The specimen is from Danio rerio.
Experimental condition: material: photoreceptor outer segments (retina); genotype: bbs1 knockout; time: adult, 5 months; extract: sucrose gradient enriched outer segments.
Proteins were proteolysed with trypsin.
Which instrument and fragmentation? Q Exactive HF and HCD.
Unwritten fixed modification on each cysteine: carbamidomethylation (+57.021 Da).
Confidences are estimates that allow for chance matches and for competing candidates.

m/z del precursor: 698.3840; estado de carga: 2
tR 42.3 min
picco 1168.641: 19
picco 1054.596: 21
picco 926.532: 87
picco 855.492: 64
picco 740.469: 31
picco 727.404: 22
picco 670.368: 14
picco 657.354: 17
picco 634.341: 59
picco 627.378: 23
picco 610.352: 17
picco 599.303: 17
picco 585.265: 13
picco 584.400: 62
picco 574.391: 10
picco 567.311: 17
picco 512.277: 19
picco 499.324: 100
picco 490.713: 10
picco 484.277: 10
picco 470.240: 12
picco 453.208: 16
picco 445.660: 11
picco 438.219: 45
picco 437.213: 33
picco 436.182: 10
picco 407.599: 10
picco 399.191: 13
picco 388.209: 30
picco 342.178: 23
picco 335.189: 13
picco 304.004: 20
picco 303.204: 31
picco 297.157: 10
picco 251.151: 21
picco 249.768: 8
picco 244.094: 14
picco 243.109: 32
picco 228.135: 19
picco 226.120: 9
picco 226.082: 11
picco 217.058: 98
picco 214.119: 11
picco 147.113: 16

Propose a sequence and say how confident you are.
AGVNQADIQPVGVK (near certain, 99%)

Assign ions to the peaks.
m/z 147.11: y1
m/z 214.12: internal-VN
m/z 226.12: internal-QP
m/z 228.14: b3
m/z 243.11: internal-NQ
m/z 303.20: y3
m/z 342.18: b4
m/z 453.21: b5-NH3
m/z 470.24: b5
m/z 499.32: y5
m/z 610.35: y6-NH3
m/z 627.38: y6
m/z 740.47: y7
m/z 855.49: y8
m/z 926.53: y9
m/z 1054.60: y10
m/z 1168.64: y11

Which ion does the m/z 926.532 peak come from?
That peak, m/z 926.532, is y9: the last 9 residues (ADIQPVGVK), charge 1+.

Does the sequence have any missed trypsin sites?
Zero.

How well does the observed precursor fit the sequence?
Taking 698.3832 as the calculated m/z, the error equals +1.2 ppm.

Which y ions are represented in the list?
y1, y3, y5, y6, y7, y8, y9, y10 and y11.